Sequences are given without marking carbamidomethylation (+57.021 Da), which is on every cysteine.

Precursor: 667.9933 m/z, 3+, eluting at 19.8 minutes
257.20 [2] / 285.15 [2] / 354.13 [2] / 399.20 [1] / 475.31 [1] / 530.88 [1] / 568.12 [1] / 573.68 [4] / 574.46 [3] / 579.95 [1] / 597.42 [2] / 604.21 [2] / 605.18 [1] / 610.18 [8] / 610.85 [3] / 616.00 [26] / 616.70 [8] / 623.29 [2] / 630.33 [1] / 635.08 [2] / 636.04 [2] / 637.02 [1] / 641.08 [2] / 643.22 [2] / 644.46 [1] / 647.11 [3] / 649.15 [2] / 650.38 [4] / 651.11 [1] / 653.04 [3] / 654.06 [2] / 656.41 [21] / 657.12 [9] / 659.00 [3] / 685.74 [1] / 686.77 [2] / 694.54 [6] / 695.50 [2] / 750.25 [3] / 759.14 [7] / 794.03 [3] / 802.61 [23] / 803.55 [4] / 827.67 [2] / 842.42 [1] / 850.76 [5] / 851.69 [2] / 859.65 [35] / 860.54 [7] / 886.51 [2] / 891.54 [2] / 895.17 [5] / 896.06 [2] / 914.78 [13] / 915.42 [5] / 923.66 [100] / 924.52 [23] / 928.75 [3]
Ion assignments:
694.54  y12++
759.14  y13++ +E
802.61  y14++ +S
859.65  y15++ +N
895.17  y16++ +A
923.66  y17++ +G
616.00  y17+++
649.15  y18+++ +V
928.75  b18++
610.18  y17-H2O+++
914.78  y17-H2O++ or y17-NH3++
Best match: GVGANSEQLSAM[Oxidation]NHDSLKK [99%]
PTMs: oxidation on M12
Molecular formula: C81H136N26O31S
Precursor mass error: -0.2 ppm
Explained intensity: 59%
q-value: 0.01
Taxon: Staphylococcus aureus

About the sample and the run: The sample was sourced from Staphylococcus aureus subsp. aureus str. Newman. Proteins were proteolysed with trypsin. How were the ions fragmented? By CID. Low-resolution MS/MS; allow 0.5 m/z on fragment masses.